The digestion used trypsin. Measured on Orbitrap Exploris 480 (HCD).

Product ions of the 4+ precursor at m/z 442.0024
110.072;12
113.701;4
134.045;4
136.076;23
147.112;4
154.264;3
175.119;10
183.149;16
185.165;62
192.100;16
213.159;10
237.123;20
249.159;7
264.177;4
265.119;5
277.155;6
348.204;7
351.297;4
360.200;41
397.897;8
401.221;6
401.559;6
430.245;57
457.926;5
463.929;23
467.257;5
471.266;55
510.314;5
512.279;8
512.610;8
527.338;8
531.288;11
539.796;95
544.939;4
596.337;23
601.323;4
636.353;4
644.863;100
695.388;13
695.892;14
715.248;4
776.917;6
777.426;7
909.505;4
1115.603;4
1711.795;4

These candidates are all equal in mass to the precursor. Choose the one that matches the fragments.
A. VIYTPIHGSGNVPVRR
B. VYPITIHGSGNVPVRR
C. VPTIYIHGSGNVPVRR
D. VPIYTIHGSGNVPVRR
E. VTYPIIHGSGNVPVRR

VIYTPIHGSGNVPVRR, choice A. b and y ions matched: 14 for A, 8 for B, 8 for C, 8 for D and 8 for E.

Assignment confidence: 99%
Fragment matches: [(110.072, "imm. H"), (136.076, "imm. Y"), (175.119, "y1"), (185.165, "a2"), (213.159, "b2"), (237.123, "int YT-28"), (249.159, "int IY-28"), (264.177, "y4^2"), (265.119, "int YT"), (277.155, "int IY"), (348.204, "int PIH"), (360.200, "y10^3"), (397.897, "y11^3"), (430.245, "y12^3"), (463.929, "y13^3"), (471.266, "y9^2"), (510.314, "y4-17"), (527.338, "y4"), (531.288, "y10-17^2"), (539.796, "y10^2"), (596.337, "y11^2"), (636.353, "y12-17^2"), (644.863, "y12^2"), (695.388, "y13^2"), (695.892, "y13^2 13C"), (776.917, "y14^2")]